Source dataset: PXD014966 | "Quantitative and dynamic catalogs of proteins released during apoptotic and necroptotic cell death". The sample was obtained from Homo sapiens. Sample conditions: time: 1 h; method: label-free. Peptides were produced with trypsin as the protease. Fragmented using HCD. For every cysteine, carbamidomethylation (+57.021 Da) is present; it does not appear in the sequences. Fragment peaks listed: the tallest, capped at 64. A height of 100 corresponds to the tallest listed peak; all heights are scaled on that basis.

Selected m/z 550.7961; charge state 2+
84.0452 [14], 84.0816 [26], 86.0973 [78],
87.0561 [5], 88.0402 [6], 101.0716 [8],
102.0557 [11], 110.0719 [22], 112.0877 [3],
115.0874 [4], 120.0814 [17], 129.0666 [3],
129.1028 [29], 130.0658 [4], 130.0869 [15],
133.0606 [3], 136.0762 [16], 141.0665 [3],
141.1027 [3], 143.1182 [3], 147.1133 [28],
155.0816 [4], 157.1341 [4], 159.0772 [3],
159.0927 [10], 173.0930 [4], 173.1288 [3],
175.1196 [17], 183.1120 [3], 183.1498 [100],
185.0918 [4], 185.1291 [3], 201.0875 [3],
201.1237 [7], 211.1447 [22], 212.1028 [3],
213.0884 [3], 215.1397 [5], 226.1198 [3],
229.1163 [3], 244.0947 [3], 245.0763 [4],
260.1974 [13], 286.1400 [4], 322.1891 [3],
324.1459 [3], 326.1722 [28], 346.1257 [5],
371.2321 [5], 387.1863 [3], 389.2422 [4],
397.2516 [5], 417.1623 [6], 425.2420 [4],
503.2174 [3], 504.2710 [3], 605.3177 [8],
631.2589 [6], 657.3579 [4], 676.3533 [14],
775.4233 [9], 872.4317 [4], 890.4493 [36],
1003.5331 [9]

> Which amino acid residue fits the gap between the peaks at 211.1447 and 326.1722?
The gap is 115.0275, which matches aspartate (D), residue mass 115.0269.

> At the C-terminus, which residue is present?
Lysine, written K.

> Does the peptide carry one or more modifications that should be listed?
No, none to report.

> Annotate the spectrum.
imm E-18 84.0452; imm K-17 84.0816; imm L/I 86.0973; imm D 88.0402; imm E 102.0557; y1-18 129.1028; y1-17 130.0869; y1 147.1133; internal AT-18 155.0816; internal AT 173.0930; a2 183.1498; b2 211.1447; internal DE 245.0763; y2 260.1974; internal DVA 286.1400; b3 326.1722; internal TDE 346.1257; y3-18 371.2321; internal DVAT 387.1863; y3 389.2422; internal ATDE 417.1623; b4 425.2420; y4 504.2710; y5 605.3177; y6 676.3533; y7 775.4233; y8-18 872.4317; y8 890.4493; y9 1003.5331

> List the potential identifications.
PIDVATDEIK
Est. probability: 99%
Also possible: none in contention

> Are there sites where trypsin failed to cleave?
There are none.

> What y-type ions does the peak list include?
y1, y2, y3, y4, y5, y6, y7, y8 and y9.

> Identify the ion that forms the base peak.
What appears at m/z 183.1498 is a2, namely the first 2 residues (PI), charge 1+, minus CO.

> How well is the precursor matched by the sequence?
Expected m/z 550.7953; deviation +1.4 ppm.